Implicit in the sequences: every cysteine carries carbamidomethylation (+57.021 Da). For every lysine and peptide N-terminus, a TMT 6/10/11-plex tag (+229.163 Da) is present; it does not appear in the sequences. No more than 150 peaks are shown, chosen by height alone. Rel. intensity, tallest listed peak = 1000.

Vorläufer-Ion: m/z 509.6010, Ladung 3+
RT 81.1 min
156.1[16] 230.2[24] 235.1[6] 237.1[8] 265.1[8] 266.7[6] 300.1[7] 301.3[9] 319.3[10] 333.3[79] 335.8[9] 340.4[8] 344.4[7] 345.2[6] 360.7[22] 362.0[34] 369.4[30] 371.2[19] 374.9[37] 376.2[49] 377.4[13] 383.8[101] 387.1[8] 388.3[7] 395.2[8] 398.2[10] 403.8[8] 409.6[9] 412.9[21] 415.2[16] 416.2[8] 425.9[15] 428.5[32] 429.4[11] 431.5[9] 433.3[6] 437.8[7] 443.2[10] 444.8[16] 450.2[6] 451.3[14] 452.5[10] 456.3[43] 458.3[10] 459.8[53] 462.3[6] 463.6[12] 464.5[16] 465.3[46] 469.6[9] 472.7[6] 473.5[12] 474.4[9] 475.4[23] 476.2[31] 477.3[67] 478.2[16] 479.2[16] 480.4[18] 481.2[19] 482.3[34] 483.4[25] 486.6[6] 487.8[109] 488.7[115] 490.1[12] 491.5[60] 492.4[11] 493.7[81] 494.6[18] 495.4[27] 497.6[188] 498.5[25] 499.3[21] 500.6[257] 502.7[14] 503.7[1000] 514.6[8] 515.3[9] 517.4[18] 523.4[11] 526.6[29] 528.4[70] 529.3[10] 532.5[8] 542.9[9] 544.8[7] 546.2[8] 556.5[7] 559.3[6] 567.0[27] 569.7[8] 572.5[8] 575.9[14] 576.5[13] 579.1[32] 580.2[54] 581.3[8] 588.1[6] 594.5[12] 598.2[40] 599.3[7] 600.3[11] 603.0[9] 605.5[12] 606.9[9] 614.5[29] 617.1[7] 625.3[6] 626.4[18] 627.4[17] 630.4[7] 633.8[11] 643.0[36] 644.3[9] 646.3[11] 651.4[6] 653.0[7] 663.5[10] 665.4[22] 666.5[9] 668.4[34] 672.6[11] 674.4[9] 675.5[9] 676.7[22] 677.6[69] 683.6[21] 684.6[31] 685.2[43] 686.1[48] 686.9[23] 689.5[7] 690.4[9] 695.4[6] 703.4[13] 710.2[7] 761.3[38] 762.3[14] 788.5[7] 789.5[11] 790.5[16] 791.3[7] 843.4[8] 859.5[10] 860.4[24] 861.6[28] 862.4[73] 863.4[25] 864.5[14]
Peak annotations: 598.2 = y6, 761.3 = y7 +Y, 862.4 = y8 +T, 500.6 = y9^2 +H, 528.4 = b3 +NAI, 665.4 = b4 +H, 383.8 = b5^2 +T, 465.3 = b6^2 +Y, 614.5 = b9^2 +VQA, 643.0 = b10^2 +G, 503.7 = p-H2O^3, 529.3 = b3 iso1, 599.3 = y6 iso1, 666.5 = b4 iso1, 762.3 = y7 iso1, 863.4 = y8 iso1
Possible peptides:
#1 NAIHTYVQAGSH - 99%
Share of listed intensity explained: 40%
Bonds covered: 6 of 11
Organism: Rattus norvegicus
Termini: one end was not made by the enzyme
Order not shown by the fragments: N1-I3, V7-A9, S11-H12

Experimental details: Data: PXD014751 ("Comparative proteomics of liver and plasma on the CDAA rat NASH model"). Sample organism: Rattus norvegicus. Recorded for this sample: strain: Han Wistar (RjHan:WI); time: 12 weeks on diet; diet: CDAA and CSAA animals mixed in one TMT plex. Protease for the digest: trypsin. MS instrument: Orbitrap Fusion Lumos | fragmentation: CID. Fragments were measured at unit resolution, so match them within 0.5 m/z.